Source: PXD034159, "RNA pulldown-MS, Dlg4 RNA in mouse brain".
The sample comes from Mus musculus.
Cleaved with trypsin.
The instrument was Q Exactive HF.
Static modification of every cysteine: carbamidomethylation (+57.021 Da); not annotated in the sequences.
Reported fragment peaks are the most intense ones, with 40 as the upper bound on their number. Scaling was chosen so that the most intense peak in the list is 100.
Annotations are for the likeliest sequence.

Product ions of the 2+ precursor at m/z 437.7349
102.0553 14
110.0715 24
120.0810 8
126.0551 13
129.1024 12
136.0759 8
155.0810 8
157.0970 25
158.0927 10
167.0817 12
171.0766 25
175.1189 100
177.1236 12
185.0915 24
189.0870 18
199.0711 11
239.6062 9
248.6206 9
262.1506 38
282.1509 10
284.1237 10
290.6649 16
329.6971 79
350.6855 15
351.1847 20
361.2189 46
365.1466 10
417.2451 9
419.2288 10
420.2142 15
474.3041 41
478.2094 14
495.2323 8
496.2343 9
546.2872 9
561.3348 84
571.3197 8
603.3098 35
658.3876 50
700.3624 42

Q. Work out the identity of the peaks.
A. 175.1189 (y1); 561.3348 (y5); 329.6971 (y6 2+); 658.3876 (y6); 361.2189 (y3); 474.3041 (y4); 262.1506 (y2); 157.0970 (internal-SP-CO); 185.0915 (internal-SP); 189.0870 (a2); 102.0553 (a1); 167.0817 (internal-SP-H2O); 199.0711 (b2-H2O); 158.0927 (y1-NH3); 496.2343 (b5-H2O)

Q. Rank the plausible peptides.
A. ESPSLVSR
Posterior probability: 0.99
Probably mixed in: KDHNIPGELER (3+), giving 417.2451 (y3); 495.2323 (b4); 546.2872 (y4); 603.3098 (y5); 700.3624 (y6)